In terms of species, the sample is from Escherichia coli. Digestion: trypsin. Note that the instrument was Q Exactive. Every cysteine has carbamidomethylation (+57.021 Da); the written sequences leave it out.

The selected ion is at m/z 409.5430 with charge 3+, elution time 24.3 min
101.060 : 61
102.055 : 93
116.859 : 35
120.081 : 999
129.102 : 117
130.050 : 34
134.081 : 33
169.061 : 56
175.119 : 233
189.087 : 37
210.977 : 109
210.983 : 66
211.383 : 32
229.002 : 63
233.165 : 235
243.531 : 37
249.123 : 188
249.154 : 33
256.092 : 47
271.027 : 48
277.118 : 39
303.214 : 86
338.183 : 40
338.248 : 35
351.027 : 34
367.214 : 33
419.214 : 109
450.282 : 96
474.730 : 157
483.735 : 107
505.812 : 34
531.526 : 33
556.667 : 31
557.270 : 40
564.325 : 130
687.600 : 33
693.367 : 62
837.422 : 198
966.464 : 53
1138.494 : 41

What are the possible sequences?
LFEGSENFKR
Probability correct: 99%

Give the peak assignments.
175.119 [y(1) +R], 303.214 [y(2) +K], 450.282 [y(3) +F], 564.325 [y(4) +N], 693.367 [y(5) +E], 837.422 [y(7) +GS], 419.214 [y(7)++], 966.464 [y(8) +E], 483.735 [y(8)++], 557.270 [y(9)++ +F], 338.183 [y(5)-H2O++], 474.730 [y(8)-H2O++], 233.165 [a(2)], 249.123 [internal-FE-CO], 277.118 [internal-FE], 102.055 [Imm-E], 120.081 [Imm-F]

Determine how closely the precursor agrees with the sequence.
-1.6 ppm, based on a calculated m/z of 409.5437.

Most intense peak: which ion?
The peak at m/z 120.081 comes from Imm-F, that is, the immonium ion of phenylalanine.

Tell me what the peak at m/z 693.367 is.
The signal at m/z 693.367 corresponds to y(5), namely the last 5 residues (ENFKR), charge 1+.

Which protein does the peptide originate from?
ADP-L-glycero-D-manno-heptose-6-epimerase (hldD, P67911), residues 200 to 209.